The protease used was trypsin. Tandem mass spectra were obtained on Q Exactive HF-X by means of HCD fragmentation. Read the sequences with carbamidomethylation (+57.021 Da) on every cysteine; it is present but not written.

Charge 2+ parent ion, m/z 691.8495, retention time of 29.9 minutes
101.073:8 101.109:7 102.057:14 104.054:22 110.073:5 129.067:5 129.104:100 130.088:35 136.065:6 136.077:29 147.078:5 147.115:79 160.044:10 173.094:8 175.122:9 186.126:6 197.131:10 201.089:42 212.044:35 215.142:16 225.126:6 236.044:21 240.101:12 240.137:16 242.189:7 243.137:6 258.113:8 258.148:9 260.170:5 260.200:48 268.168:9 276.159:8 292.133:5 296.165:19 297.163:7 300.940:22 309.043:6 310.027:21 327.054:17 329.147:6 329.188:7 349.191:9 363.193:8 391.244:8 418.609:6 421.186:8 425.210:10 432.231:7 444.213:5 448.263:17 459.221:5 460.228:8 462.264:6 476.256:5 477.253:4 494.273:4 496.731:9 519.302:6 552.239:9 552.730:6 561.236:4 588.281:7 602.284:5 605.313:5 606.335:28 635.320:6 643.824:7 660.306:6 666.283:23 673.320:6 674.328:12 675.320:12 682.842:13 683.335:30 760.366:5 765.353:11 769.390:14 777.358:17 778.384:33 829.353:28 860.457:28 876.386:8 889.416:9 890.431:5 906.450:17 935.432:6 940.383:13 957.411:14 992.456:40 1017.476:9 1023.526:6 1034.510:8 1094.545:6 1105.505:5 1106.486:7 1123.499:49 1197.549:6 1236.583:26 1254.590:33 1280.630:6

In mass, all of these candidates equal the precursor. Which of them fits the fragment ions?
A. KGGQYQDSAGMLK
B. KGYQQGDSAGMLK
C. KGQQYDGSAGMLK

B
Number of matched b and y ions: 16 for A, 20 for B and 17 for C.

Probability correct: 0.99
Annotation: y1 147.115; y2 260.200; y3 391.244; y4 448.263; y5 519.302; y6 606.335; y8 778.384; y9 906.450; y10 1034.510; y12 1254.590; b2 186.126; b3 349.191; b4 477.253; b5 605.313; b7 777.358; b9 935.432; b10 992.456; b10^2 496.731; b11 1123.499; b12 1236.583; y1-H2O 129.104; y1-NH3 130.088; y2-H2O 242.189; y8-H2O 760.366; y9-NH3 889.416; y10-NH3 1017.476; b4-NH3 460.228; b5-NH3 588.281; b9-H2O^2 459.221; a1 101.109; precursor-H2O^2 682.842; precursor-NH3^2 683.335; int. AG 129.067; int. YQ 292.133; Q immonium 101.073; M immonium 104.054; Y immonium 136.077